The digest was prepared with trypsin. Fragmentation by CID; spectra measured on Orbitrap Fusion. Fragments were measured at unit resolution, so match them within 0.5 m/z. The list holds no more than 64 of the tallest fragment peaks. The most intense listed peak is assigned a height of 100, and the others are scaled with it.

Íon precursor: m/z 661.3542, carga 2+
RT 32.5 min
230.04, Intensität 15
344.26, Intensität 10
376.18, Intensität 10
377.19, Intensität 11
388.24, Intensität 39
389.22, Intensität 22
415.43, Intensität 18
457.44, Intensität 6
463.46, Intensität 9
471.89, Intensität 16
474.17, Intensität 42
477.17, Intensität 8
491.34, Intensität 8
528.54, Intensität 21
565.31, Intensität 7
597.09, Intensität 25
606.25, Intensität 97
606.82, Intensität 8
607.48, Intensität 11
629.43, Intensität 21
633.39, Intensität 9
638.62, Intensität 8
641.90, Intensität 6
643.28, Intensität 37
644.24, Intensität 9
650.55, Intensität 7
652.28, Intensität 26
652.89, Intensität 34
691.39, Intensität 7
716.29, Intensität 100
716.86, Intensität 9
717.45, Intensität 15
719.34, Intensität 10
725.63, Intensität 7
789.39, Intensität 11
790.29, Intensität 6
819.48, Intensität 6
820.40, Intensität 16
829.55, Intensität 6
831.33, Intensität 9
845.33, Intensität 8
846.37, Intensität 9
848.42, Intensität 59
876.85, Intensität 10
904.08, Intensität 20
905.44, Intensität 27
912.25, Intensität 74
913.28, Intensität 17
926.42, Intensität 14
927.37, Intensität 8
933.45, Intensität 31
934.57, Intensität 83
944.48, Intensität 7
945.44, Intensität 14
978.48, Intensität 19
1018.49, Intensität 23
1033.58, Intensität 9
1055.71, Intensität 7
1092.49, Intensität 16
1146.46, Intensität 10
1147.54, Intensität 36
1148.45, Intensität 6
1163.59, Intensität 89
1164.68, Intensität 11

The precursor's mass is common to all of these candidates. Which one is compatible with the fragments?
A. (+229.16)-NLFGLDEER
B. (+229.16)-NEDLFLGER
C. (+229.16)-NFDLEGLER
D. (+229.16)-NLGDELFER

Candidate C. Matched b and y ion counts: 5 for A, 6 for B, 12 for C and 6 for D.

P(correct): 99%
Fragment annotation:
474.17 → y4
716.29 → y6
978.48 → y8
344.26 → b1
491.34 → b2
606.25 → b3
719.34 → b4
848.42 → b5
905.44 → b6
1018.49 → b7
1147.54 → b8
691.39 → a4
820.40 → a5
831.33 → y7 or b5-NH3
652.28 → p-H2O^2
1148.45 → b8 M+1